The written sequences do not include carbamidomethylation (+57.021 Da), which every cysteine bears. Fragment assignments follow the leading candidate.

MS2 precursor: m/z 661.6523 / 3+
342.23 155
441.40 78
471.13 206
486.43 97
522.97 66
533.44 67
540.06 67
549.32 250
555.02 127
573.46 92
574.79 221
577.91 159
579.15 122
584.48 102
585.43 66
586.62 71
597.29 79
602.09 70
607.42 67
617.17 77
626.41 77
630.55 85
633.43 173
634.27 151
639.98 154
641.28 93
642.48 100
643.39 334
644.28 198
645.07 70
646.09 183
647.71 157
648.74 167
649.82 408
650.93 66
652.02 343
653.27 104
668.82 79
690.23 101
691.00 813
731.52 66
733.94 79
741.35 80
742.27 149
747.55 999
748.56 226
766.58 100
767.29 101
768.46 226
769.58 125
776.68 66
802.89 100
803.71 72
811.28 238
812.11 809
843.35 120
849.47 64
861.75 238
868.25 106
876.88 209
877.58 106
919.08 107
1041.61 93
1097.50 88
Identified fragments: b5 at 584.48 | b8++ +SLP at 441.40 | b16++ at 919.08 | b6-H2O at 653.27 | b10-H3PO4 at 1097.50 | b10-H3PO4++ at 549.32 | b13-H2O++ at 768.46 | a6 at 643.39 | b11++ or y11-H2O++ at 647.71
Ranked matches:
1. [Acetyl]-TNRAVSLPFS[Phospho]VVCPDAK	60%
2. [Acetyl]-TNRAVS[Phospho]LPFSVVCPDAK	35%
These differ only in where the modification sits.
Protein: Progranulin (Grn, P28798)
Residues: 195-211
Protein's organism: Mus musculus
Measured neutral mass: 1981.935 Da

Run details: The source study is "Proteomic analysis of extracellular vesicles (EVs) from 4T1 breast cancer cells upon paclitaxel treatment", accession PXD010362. This one is from Mus musculus. The sample: strain: 4T1; material: extracellular vesicles; treatment: paclitaxel; time: 72 h; medium: EV-depleted medium with 5% FBS. Recorded on LTQ Orbitrap Elite. MS2 resolution: low (0.5 m/z tolerance).